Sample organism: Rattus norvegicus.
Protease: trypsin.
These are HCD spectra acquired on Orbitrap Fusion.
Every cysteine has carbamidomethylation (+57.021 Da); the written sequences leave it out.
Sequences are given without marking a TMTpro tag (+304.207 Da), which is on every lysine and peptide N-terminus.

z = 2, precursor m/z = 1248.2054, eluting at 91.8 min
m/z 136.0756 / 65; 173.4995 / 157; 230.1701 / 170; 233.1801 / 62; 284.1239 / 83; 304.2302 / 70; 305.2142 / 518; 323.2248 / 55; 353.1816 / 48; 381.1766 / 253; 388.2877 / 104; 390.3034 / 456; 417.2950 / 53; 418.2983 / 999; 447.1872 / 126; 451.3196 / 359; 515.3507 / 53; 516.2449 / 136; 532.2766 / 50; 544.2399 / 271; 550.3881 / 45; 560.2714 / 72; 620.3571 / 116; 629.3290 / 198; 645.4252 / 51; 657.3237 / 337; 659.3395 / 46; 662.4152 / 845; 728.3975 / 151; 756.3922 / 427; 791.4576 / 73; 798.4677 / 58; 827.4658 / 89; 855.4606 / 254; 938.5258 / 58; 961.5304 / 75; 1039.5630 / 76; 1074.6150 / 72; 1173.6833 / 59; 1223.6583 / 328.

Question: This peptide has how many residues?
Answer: The peptide is 17 residues long.

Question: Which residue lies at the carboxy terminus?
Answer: Lysine (K).

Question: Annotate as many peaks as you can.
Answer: 451.3196 (y1), 662.4152 (y3), 791.4576 (y4), 938.5258 (y5), 1223.6583 (y8), 418.2983 (b1), 515.3507 (b2), 798.4677 (b5), 961.5304 (b6), 1074.6150 (b7), 1173.6833 (b8), 390.3034 (a1), 284.1239 (internal-PGE), 381.1766 (internal-PPGE), 447.1872 (internal-PGEY), 544.2399 (internal-PPGEY), 560.2714 (internal-PGEYI), 657.3237 (internal-PPGEYI), 659.3395 (internal-PGEYIV), 136.0756 (Imm-Y), 305.2142 (intact tag)

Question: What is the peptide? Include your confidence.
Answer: LPPGEYIVVPSTFEPNK 99%

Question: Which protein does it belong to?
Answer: Calpain-1 catalytic subunit (Capn1, P97571), residues 488 to 504.